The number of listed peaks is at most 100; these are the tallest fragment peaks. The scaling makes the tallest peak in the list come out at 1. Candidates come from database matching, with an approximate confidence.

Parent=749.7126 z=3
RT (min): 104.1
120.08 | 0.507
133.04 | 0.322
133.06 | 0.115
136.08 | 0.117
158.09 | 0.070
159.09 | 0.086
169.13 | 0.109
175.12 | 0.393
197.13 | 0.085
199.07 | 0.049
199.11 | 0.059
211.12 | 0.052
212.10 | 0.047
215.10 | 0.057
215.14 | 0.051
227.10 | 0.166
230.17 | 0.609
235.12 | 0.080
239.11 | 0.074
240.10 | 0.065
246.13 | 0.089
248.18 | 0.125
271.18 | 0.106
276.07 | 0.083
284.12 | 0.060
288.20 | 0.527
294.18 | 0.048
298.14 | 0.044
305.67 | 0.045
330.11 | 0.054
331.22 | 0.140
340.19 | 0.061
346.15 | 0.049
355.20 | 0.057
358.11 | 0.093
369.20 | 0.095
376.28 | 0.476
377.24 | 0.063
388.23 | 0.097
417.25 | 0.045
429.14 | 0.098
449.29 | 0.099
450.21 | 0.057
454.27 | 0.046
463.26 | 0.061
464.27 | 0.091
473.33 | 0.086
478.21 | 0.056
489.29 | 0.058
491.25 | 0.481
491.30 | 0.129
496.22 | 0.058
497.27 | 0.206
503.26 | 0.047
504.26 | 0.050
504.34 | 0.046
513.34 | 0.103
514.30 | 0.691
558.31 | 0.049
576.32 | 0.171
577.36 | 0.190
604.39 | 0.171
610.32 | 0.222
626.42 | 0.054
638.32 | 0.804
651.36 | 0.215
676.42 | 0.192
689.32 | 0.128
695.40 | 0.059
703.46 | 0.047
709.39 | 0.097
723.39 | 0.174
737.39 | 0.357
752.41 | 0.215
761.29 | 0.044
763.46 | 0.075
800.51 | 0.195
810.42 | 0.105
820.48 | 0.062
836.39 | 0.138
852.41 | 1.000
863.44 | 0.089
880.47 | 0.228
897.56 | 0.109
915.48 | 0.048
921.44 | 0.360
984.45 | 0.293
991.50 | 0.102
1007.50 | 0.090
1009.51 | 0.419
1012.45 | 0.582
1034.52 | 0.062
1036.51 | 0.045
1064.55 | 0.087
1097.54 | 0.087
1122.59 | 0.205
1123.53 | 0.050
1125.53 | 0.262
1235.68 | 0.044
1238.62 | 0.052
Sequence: [+229.1629]-TC[+57.0215]FVDC[+57.0215]LIEQTHPEIR (99%)
Molecular formula: C94[13C]4H156N25[15N]O30S2 | Theoretical neutral mass: 2246.1027 Da | Explained intensity: 64% | Cleavages seen: 15 of 15 | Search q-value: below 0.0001 | Precursor neutral mass: 2246.116 Da
Assigned peaks: 120.08 is immonium F; 133.04 is immonium C(cam); 158.09 is y1-NH3; 175.12 is y1; 199.11 is internal-PE-CO; 211.12 is internal-TH-CO; 215.10 is internal-VD; 227.10 is internal-PE; 230.17 is tag ion; 235.12 is internal-HP; 239.11 is internal-TH; 271.18 is y2-NH3; 276.07 is internal-DC[+57.0215]; 288.20 is y2; 331.22 is b1; 340.19 is internal-PEI; 417.25 is y3; 463.26 is a2; 491.25 is b2; 496.22 is internal-EQTH; 497.27 is y4-NH3; 514.30 is y4; 610.32 is a3; 638.32 is b3; 651.36 is y5; 709.39 is a4; 737.39 is b4; 752.41 is y6; 852.41 is b5; 863.44 is y7-NH3; 880.47 is y7; 984.45 is a6; 991.50 is y8-H2O; 1009.51 is y8; 1012.45 is b6; 1097.54 is a7; 1122.59 is y9; 1125.53 is b7; 1235.68 is y10; 1238.62 is b8

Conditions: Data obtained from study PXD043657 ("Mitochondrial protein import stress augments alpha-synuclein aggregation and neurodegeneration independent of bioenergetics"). The sample analysed here came from Mus musculus. Conditions of this sample: material: spinal cord, Triton X-100 insoluble fraction; extract: 0.5% Triton X-100 insoluble fraction. Digested with trypsin. The instrument was Orbitrap Fusion Lumos.